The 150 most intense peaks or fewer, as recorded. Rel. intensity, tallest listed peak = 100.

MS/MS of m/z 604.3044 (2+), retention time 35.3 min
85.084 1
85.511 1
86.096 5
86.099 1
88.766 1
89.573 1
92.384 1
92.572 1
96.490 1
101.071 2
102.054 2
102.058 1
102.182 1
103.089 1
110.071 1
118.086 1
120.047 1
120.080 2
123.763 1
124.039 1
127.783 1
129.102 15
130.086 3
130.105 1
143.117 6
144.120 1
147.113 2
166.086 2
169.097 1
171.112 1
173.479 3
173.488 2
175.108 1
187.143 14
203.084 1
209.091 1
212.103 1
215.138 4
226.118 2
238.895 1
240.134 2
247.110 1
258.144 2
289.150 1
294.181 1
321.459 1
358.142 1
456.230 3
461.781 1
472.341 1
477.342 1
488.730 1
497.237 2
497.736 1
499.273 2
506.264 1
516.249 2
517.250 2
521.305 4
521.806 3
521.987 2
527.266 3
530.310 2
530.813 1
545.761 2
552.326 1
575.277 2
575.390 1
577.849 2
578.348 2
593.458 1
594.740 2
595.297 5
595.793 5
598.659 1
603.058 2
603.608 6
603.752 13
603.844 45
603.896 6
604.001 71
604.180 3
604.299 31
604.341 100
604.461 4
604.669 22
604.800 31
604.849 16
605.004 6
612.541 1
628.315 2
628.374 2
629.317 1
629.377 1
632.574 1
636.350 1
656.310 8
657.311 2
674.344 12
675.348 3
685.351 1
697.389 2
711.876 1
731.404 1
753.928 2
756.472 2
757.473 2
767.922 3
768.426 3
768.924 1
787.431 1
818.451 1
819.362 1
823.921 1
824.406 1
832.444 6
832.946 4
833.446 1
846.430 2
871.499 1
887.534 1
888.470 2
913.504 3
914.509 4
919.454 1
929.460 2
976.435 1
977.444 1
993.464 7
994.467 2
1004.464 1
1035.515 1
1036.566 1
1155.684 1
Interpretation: TIM(ox)DNKSLNGV
Assignment confidence: 0.98
Next best: none found
Modified residues: oxidation on M3 | Molecular formula: C49H86N14O19S | Share of listed intensity explained: 15% | Cleavages seen: 6 of 10 | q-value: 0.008 | Protein: E3 ubiquitin-protein ligase RNF8 (RNF8, O76064) | Position in protein: 75-85 | Species: Homo sapiens | Order taken from the database: T1-I2, N5-L8
Fragment ions:
mz,ion
86.096,immonium L/I
118.086,y1
175.108,y2
187.143,a2
215.138,b2
289.150,y3
497.237,y9++
497.736,y9++ 13C
517.250,b9++
545.761,b10++
595.297,precursor-H2O++
595.793,precursor-NH3++
604.299,precursor++
731.404,y7
846.430,y8
919.454,b8
929.460,y9-CH4SO
976.435,y9-NH3
977.444,y9-NH3 13C
993.464,y9
994.467,y9 13C

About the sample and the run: The sample is from Homo sapiens. Recorded for this sample: run type: fraction series; strain: SK-N-MC expressing HLA-A*02:01; material: cells; health: Ewing sarcoma; treatment: interferon gamma; dose: 100 IU/mL; time: 24 h; extract: HLA class I peptides (bb7.2 immunoprecipitation); fraction: 6. No enzymatic digestion preceded the measurement of these peptides. Setup: Orbitrap Fusion, HCD.